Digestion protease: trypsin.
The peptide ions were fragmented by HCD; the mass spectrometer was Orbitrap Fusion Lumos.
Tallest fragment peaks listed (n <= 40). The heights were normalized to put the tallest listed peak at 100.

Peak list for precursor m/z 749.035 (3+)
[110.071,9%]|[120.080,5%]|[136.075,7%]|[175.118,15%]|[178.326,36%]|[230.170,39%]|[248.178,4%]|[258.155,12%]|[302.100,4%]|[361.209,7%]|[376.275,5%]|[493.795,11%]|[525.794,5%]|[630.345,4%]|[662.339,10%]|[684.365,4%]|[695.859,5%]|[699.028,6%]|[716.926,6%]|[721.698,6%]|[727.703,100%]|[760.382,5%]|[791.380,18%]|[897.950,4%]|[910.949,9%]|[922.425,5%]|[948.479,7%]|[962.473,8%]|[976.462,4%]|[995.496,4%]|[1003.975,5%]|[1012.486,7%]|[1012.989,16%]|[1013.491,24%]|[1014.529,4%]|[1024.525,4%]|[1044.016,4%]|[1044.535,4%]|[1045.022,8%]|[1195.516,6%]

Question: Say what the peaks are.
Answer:
mz,ion
175.118,y1 +R
525.794,y6++
361.209,b1 +[TMT6plex]-M
662.339,b4 +TAE
791.380,b5 +E
922.425,b6 +M
1195.516,b9 +ASD
897.950,b12++ +ELK[TMT6plex]
962.473,b13++ +E
258.155,y2-CH4SO
493.795,y6-CH4SO++
727.703,parent-CH4SO+++
230.170,tag ion

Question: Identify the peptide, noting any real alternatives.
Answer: [TMT6plex]-MTAEEMASDELK[TMT6plex]EM[Oxidation]R [0.99]

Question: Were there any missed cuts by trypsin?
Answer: 1 missed, following K12.

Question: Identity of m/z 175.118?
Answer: The peak at m/z 175.118 belongs to y1, i.e. the last residue (R), charge 1+.

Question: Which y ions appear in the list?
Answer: y1 and y6.